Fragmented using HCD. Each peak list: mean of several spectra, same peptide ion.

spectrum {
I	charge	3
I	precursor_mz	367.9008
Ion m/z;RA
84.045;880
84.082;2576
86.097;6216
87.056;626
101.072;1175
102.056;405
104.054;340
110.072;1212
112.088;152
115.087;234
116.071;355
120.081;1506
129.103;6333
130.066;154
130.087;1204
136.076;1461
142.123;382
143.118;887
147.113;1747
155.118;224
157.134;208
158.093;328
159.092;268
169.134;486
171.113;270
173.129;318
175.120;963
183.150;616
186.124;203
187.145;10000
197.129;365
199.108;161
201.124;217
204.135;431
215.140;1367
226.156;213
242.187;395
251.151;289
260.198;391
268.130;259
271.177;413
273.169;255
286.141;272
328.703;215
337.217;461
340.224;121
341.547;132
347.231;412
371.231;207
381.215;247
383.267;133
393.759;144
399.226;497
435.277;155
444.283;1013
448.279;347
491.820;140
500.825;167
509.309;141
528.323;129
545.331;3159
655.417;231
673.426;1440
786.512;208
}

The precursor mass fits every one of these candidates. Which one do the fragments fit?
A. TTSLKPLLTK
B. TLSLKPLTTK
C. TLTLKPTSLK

Which one? C, TLTLKPTSLK. The number of matched b and y ions is 3 for A, 4 for B and 13 for C.

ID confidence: high
Fragment assignments: 187.145 (a2), 129.103 (y1-H2O), 86.097 (immonium L/I), 545.331 (y5), 84.082 (immonium K-NH3), 147.113 (y1), 673.426 (y6), 215.140 (b2), 130.087 (y1-NH3), 444.283 (y8++), 399.226 (internal-PTSL), 337.217 (y6++), 347.231 (y3), 242.187 (y2-H2O), 260.198 (y2), 197.129 (b2-H2O), 448.279 (y4), 173.129 (internal-SL-CO), 286.141 (internal-PTS), 171.113 (internal-PT-CO), 268.130 (internal-PTS-H2O), 273.169 (y5++), 655.417 (y6-H2O), 201.124 (internal-SL), 328.703 (y6-NH3++), 226.156 (internal-KP), 786.512 (y7), 500.825 (y9++), 199.108 (internal-PT), 435.277 (y8-H2O++), 393.759 (y7++), 491.820 (y9-H2O++)